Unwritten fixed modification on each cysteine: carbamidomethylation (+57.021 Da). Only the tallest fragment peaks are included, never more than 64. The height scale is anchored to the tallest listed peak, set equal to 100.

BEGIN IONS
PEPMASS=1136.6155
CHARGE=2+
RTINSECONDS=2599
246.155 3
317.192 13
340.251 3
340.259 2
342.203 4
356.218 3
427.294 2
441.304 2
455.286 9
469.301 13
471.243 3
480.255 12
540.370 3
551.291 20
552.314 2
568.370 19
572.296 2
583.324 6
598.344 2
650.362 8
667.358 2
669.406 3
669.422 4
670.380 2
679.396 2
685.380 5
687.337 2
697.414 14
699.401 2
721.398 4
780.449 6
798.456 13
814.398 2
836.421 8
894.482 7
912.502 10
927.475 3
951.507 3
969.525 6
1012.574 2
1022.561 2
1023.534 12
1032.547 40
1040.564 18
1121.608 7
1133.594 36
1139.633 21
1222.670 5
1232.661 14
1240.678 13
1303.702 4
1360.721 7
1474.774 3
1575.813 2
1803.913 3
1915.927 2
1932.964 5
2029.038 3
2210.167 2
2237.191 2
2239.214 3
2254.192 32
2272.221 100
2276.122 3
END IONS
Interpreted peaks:
246.155 → y(2)+
317.192 → y(3)+
340.259 → b(3)+
342.203 → int LEV
356.218 → int ILE
441.304 → a(4)+
455.286 → int ILEV
469.301 → b(4)+
471.243 → int LEVE
480.255 → y(4)+
551.291 → y(5)+
568.370 → b(5)+
650.362 → y(6)+
669.422 → a(6)+
679.396 → b(6)-H2O+
697.414 → b(6)+
721.398 → y(7)+
780.449 → b(7)-H2O+
798.456 → b(7)+
836.421 → y(8)+
912.502 → b(8)+
951.507 → b(9)-H2O+
969.525 → b(9)+
1023.534 → y(20)++
1032.547 → y(10)+
1040.564 → b(10)+
1133.594 → y(11)+
1139.633 → b(11)+
1222.670 → b(12)-H2O+
1232.661 → y(12)+
1240.678 → b(12)+
1303.702 → y(13)+
1360.721 → y(14)+
1474.774 → y(15)+
1575.813 → y(16)+
1803.913 → y(18)+
1915.927 → y(19)-NH3+
1932.964 → y(19)+
2029.038 → y(20)-NH3+
2272.221 → parent+
Suggested sequence: LILEVETNGAVTPVDAVAYAAR
How sure: 99%
Modifications: none
Elemental formula: C101H166N26O33
Calculated monoisotopic mass: 2271.2111 Da
Matched intensity: 83%
Source protein: DNA-directed RNA polymerase subunit alpha (rpoA, B8H4F8)
Position in protein: 200-221
Organism: Caulobacter vibrioides
Observed mass: 2271.216 Da

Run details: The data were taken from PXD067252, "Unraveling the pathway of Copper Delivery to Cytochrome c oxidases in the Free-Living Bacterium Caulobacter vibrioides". Sample origin: Caulobacter vibrioides NA1000. Sample conditions: strain: NA1000; material: whole cells. The protein sample was treated with trypsin for digestion. Tandem mass spectra were obtained on timsTOF Pro.